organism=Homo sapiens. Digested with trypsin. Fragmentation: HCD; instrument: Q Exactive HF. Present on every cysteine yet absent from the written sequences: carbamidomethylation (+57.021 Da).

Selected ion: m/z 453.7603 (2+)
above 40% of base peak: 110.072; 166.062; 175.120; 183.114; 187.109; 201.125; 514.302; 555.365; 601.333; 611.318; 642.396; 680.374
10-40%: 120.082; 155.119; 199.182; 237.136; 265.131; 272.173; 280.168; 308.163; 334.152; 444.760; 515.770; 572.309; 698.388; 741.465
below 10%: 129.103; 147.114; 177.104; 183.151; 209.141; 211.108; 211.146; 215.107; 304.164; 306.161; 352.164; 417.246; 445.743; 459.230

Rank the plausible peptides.
(+27.99)-HVSPLIGR - 0.85

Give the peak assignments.
- 166.062: b1
- 642.396: y6
- 555.365: y5
- 175.120: y1
- 110.072: immonium H
- 741.465: y7
- 265.131: b2
- 237.136: a2
- 444.760: precursor-H2O^2
- 334.152: b3-H2O
- 352.164: b3

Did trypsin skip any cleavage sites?
None were missed.

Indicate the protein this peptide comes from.
Sideroflexin-1 (SFXN1, Q9H9B4), residues 171 to 178.

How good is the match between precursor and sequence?
A theoretical m/z of 453.7614 puts the error at -2.5 ppm.

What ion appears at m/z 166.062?
m/z 166.062 corresponds to b1, i.e. the first residue (H), charge 1+.